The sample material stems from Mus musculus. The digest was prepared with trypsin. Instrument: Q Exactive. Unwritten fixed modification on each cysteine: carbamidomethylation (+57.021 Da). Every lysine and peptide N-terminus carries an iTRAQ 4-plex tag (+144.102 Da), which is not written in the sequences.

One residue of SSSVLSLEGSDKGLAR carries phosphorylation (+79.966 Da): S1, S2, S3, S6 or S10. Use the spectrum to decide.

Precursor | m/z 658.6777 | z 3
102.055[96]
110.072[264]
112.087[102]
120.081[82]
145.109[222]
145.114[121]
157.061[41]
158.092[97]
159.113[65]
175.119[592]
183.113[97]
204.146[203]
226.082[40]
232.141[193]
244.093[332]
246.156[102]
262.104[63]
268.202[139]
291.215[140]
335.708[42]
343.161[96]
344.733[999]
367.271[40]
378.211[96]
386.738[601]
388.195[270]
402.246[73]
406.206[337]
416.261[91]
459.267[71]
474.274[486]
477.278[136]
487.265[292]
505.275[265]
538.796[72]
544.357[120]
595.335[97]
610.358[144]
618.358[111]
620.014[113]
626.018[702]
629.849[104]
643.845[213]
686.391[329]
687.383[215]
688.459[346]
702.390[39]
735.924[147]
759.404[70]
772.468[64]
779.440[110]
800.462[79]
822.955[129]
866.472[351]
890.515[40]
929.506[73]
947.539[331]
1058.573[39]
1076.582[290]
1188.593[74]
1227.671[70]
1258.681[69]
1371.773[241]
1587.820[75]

S6 carries the modification: SSSVLS(+79.97)LEGSDKGLAR. When tested against b3 at 406.206, b4 at 505.275 and b5 at 618.358, the placement at S6 holds and the placement at S3 does not. The observation of b3 at 406.206, b4 at 505.275 and b5 at 618.358 is consistent with S6 and inconsistent with S2. y8 2+ at 474.274, y8 at 947.539 and y9 at 1076.582: consistent with S6, not with S10.

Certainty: confident
Labelled peaks:
m/z 175.119: y1
m/z 246.156: y2
m/z 416.261: y4
m/z 688.459: y5
m/z 344.733: y5 2+
m/z 402.246: y6 2+
m/z 890.515: y7
m/z 947.539: y8
m/z 474.274: y8 2+
m/z 1076.582: y9
m/z 538.796: y9 2+
m/z 595.335: y10 2+
m/z 232.141: b1
m/z 406.206: b3
m/z 505.275: b4
m/z 618.358: b5
m/z 158.092: y1-NH3
m/z 1058.573: y9-H2O
m/z 1258.681: y11-H3PO4
m/z 629.849: y11-H3PO4 2+
m/z 1371.773: y12-H3PO4
m/z 686.391: y12-H3PO4 2+
m/z 735.924: y13-H3PO4 2+
m/z 779.440: y14-H3PO4 2+
m/z 822.955: y15-H3PO4 2+
m/z 388.195: b3-H2O
m/z 487.265: b4-H2O
m/z 687.383: b6-H3PO4
m/z 800.462: b7-H3PO4
m/z 929.506: b8-H3PO4
m/z 1188.593: b11-H3PO4
m/z 759.404: b13-H3PO4 2+
m/z 204.146: a1
m/z 378.211: a3
m/z 477.278: a4
m/z 626.018: prec-H3PO4 3+
m/z 102.055: Imm-E
m/z 112.087: Imm-R-NH3
m/z 145.109: intact tag